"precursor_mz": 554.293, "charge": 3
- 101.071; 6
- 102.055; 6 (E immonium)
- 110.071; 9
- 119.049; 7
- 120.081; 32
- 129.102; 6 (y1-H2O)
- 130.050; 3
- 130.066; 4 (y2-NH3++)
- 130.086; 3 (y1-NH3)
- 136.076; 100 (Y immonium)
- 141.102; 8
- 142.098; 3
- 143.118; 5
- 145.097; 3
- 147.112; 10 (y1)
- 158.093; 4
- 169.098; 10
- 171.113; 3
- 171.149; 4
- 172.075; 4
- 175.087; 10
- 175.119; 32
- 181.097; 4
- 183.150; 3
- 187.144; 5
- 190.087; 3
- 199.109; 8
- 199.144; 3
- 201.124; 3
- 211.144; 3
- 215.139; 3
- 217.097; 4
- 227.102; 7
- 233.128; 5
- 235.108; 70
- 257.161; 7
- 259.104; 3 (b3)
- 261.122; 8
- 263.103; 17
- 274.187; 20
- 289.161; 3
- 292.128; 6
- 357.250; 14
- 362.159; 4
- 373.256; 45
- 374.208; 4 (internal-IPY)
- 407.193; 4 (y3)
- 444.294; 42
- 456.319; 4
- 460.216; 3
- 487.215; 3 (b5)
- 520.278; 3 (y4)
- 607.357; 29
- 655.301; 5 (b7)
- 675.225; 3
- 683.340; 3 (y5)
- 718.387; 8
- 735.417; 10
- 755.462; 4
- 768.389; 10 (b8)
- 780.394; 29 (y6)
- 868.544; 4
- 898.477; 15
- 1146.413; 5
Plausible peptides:
1. SGNIDPALIPYIMEK: 0.99
Mods: none; Elemental formula: C75H121N17O23S; Backbone bonds with an ion: 9 of 14; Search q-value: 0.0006; Measured neutral mass: 1659.857 Da; Order not shown by the fragments: S1-N3, I4-D5, P6-A7, M13-E14

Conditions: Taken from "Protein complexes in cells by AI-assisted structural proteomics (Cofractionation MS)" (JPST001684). Sampled organism(s): Bacillus subtilis subsp. subtilis str. 168. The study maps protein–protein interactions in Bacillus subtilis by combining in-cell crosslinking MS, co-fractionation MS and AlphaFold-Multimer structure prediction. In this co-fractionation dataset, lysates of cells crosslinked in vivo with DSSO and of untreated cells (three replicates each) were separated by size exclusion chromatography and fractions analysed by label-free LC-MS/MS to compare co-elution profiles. Sample conditions: strain: 168. Digestion of the proteins employed trypsin. The spectra were recorded on Q Exactive.